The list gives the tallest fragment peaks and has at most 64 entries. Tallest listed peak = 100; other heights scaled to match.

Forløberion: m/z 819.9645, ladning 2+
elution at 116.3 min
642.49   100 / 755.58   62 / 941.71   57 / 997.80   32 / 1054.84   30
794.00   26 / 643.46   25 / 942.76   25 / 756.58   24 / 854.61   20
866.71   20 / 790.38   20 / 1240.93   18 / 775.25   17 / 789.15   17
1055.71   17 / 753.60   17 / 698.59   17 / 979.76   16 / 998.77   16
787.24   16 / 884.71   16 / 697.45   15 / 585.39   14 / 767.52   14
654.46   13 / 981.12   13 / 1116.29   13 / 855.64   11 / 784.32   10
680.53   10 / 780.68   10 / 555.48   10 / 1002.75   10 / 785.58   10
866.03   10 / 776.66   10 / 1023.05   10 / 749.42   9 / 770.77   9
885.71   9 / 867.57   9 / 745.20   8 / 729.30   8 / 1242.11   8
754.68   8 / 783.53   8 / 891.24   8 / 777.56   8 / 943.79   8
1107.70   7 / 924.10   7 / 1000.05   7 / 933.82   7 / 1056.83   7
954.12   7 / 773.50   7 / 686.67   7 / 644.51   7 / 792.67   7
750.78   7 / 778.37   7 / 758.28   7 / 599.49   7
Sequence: VADLWLSVIPEAGLR
Posterior probability: 99%
Formula: C76H123N19O21
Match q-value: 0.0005
Precursor neutral mass: 1637.914 Da
Stretches of unproven order: A2-L4, P10-R15
Peak labels:
- 642.49: y6
- 755.58: y7
- 941.71: y9
- 997.80: b9
- 1054.84: y10
- 643.46: y6 isotope
- 942.76: y9 isotope
- 756.58: y7 isotope
- 854.61: y8
- 866.71: b8-H2O
- 1240.93: y11
- 1055.71: y10 isotope
- 698.59: b6
- 979.76: b9-H2O
- 998.77: b9 isotope
- 884.71: b8
- 585.39: b5
- 767.52: b7-H2O
- 855.64: y8 isotope
- 680.53: b6-H2O
- 785.58: b7
- 770.77: y14++
- 885.71: b8 isotope
- 867.57: b8-H2O isotope
- 1242.11: y11 isotope

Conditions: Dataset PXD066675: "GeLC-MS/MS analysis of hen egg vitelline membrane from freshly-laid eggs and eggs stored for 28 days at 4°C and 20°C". Sample: Gallus gallus. Conditions of this sample: strain: Lohmann Tradition laying hens; material: egg vitelline membrane; time: 28 days storage; treatment: storage at 4 °C. Proteins were digested with trypsin. Recorded on LTQ Orbitrap Velos. Fragment masses are of low resolution, good to about 0.5 m/z.